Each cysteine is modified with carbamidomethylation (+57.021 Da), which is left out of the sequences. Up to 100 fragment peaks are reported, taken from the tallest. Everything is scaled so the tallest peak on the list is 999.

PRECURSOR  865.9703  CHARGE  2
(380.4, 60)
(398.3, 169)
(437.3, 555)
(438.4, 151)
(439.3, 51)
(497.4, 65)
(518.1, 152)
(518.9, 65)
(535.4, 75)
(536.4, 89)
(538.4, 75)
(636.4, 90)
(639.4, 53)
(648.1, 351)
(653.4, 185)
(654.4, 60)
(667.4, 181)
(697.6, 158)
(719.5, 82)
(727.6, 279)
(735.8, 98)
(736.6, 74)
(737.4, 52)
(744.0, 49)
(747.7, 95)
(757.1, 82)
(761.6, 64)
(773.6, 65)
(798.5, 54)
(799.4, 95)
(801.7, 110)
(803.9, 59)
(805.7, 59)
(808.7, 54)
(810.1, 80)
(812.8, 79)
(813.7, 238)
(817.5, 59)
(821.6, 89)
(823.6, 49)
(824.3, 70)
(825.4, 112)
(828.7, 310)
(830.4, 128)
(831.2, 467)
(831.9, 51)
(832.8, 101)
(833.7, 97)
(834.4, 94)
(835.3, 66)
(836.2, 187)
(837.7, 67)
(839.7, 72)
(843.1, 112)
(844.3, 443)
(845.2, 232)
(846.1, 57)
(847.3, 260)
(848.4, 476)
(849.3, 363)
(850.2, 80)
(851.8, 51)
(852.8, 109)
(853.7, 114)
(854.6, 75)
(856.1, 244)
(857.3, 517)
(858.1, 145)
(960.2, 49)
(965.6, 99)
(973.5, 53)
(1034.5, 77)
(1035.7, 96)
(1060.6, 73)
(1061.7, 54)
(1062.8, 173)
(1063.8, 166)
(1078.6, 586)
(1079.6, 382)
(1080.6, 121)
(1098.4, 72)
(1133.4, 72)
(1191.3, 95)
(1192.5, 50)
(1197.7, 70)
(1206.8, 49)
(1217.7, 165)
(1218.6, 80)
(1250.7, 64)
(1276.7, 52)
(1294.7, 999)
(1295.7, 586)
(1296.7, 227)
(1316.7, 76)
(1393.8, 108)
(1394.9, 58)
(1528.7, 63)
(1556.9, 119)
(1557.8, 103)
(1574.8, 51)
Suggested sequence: LFHVRPVTQTDVYR
Reliability: 99%
Precursor error: -0.2 ppm
Explained intensity: 41%
Source protein: Rho-associated protein kinase 2 (Rock2, P70336)
Protein positions: 1205-1218
Taxon: Mus musculus
Fragment ions: 437.3 y3; 1078.6 y9; 667.4 y11^2+; 735.8 y12^2+; 398.3 b3; 497.4 b4; 1294.7 b11; 648.1 b11^2+; 1393.8 b12; 697.6 b12^2+; 1556.9 b13; 535.4 y4-NH3; 1217.7 y10-NH3; 1316.7 y11-NH3; 380.4 b3-H2O; 636.4 b5-NH3; 1276.7 b11-H2O; 821.6 a7; 653.4 b5 or y5; 857.3 prec-H2O^2+; 438.4 y3 isotope; 1079.6 y9 isotope; 1218.6 y10-NH3 isotope; 1295.7 b11 isotope; 1394.9 b12 isotope; 1557.8 b13 isotope

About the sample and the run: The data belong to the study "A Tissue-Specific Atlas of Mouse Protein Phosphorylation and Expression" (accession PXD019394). The sample originates from Mus musculus. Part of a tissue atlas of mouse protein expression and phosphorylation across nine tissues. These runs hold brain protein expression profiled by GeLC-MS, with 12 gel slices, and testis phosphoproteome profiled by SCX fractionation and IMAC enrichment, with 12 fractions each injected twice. Experimental condition: run type: fraction series; material: brain; extract: whole proteome, in-gel tryptic digest; fraction: 3. The protein sample was treated with trypsin for digestion. Fragmentation was carried out by CID, with LTQ Orbitrap as the instrument. Fragment m/z values are accurate only to about 0.5.